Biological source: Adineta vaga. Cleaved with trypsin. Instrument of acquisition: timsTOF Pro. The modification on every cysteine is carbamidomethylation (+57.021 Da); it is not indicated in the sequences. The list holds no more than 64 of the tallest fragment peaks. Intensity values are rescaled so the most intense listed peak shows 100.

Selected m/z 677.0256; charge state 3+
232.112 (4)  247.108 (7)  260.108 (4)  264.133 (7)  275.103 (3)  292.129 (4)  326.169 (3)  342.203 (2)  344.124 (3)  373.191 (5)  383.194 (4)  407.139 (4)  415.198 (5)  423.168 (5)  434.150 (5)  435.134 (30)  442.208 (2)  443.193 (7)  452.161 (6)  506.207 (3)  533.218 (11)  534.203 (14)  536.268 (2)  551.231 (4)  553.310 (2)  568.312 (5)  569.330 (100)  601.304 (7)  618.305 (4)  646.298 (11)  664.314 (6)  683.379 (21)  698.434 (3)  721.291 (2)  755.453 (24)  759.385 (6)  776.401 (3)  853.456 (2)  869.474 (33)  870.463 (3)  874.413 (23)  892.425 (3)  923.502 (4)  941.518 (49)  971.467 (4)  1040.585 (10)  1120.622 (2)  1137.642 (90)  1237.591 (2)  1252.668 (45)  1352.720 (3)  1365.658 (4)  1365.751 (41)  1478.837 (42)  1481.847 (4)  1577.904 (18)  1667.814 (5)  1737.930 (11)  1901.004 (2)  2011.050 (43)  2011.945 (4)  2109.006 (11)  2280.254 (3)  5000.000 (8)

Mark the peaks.
698.434 y6; 755.453 y7; 941.518 y9; 1040.585 y10; 1137.642 y11; 569.330 y11^2+; 1252.668 y12; 1365.751 y13; 683.379 y13^2+; 1478.837 y14; 1577.904 y15; 1737.930 y16; 869.474 y16^2+; 1901.004 y17; 292.129 b2; 452.161 b3; 551.231 b4; 664.314 b5; 892.425 b7; 553.310 y5-NH3; 853.456 y8-NH3; 923.502 y9-H2O; 1120.622 y11-NH3; 275.103 b2-NH3; 434.150 b3-H2O; 435.134 b3-NH3; 533.218 b4-H2O; 534.203 b4-NH3; 646.298 b5-H2O; 759.385 b6-H2O; 874.413 b7-H2O; 971.467 b8-H2O; 1667.814 b15-NH3; 264.133 a2; 232.112 internal CV-CO; 260.108 internal CV; 326.169 internal LDP; 342.203 internal ILD; 373.191 internal CVI; 383.194 internal DPVA; 423.168 internal YCV; 568.312 internal PVADGK

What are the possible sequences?
QYCVILDPVADGKPQLGR
Match probability: 0.99

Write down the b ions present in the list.
b2, b3, b4, b5 and b7.

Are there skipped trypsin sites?
Count: 0.

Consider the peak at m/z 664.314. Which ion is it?
m/z 664.314 corresponds to b5, i.e. the first 5 residues (QYCVI), charge 1+.

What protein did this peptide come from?
Major vault protein (EDS130_LOCUS29729, A0A815CSU1, Adineta ricciae), residues 294 to 311; number of other genes with the same peptide: 3.